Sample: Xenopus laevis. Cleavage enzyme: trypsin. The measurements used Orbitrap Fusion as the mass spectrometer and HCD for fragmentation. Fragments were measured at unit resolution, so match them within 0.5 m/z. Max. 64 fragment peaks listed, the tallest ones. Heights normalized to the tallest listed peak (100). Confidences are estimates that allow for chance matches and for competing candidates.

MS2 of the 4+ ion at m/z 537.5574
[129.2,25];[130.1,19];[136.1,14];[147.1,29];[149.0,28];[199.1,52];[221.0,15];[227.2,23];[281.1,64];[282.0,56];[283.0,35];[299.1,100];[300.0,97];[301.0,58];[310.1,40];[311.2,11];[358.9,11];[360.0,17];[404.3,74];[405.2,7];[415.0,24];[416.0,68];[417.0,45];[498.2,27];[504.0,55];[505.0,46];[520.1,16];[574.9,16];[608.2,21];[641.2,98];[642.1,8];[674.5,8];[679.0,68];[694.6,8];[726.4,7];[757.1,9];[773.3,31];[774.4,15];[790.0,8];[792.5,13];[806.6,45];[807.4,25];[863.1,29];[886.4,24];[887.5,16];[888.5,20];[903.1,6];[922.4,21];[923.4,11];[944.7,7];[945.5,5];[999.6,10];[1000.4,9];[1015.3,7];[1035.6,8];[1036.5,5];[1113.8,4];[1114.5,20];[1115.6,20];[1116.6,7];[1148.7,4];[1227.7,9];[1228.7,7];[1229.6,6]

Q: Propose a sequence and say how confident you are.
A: ILVSRSEVDLLDIRVEYK (high)

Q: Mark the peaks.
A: y16+++ = 641.2, y6++ = 404.3, y17+++ = 679.0, a2 = 199.1, y2 = 310.1, y1 = 147.1, y12+++ = 498.2, y1-H2O = 129.2, b2 = 227.2, y7 = 922.4, y15+++ = 608.2, y9++ = 574.9, imm(Y) = 136.1, y7 M+1 = 923.4, b9 = 999.6, y13++ = 790.0, y8 = 1035.6, y8 M+1 = 1036.5, y9 = 1148.7

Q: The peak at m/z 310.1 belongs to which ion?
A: m/z 310.1 is due to y2, that is, the last 2 residues (YK), charge 1+.

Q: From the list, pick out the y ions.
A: y1, y2, y6, y7, y8, y9, y12, y13, y15, y16 and y17.

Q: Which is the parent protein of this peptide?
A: Annexin (anxa11.S, Q641H0), residues 454 to 471.

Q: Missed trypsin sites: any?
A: The missed-cleavage count is 2, with no cut after R5 and R14.